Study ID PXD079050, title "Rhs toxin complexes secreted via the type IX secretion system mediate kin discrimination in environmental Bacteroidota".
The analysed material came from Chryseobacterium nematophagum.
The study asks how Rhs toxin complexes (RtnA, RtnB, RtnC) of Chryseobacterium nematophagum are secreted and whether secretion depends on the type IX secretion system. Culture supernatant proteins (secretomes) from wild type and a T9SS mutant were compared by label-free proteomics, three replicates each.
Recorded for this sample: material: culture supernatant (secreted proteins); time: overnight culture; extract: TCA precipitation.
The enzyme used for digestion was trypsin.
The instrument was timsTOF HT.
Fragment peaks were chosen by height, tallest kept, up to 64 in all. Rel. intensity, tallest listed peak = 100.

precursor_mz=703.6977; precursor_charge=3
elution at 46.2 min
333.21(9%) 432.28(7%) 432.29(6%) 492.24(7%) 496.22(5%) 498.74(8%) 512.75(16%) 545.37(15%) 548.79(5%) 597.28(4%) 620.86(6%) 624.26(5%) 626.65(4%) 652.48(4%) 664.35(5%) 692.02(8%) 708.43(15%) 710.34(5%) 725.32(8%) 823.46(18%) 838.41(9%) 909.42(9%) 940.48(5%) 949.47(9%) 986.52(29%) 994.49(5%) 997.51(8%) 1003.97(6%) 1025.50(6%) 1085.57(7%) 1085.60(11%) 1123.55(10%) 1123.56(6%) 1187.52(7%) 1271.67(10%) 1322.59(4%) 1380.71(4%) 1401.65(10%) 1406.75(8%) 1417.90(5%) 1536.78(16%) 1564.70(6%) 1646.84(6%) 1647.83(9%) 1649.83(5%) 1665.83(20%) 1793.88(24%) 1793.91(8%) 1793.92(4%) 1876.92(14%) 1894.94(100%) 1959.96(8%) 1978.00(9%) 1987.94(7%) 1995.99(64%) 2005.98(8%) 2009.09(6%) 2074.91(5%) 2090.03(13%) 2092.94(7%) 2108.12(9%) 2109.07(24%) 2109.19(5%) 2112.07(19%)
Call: LTTEQHQWVYDYIVSVK
How sure: 99%
Mods: none | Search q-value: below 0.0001 | Protein: Cytochrome C (D1632_01175, A0A3M7LEV6) | Stretches of unproven order: E4-Q5, S15-K17
Explained peaks:
* 333.21 = y3
* 432.29 = y4
* 496.22 = internal TEQH
* 512.75 = b8^2
* 545.37 = y5
* 708.43 = y6
* 710.34 = b6
* 823.46 = y7
* 838.41 = b7
* 986.52 = y8
* 1085.60 = y9
* 1123.55 = b9
* 1271.67 = y10
* 1401.65 = b11
* 1536.78 = y12
* 1564.70 = b12
* 1646.84 = y13-H2O
* 1647.83 = y13-NH3
* 1793.88 = y14
* 1876.92 = y15-H2O
* 1894.94 = y15
* 1978.00 = y16-H2O
* 1995.99 = y16
* 2109.07 = prec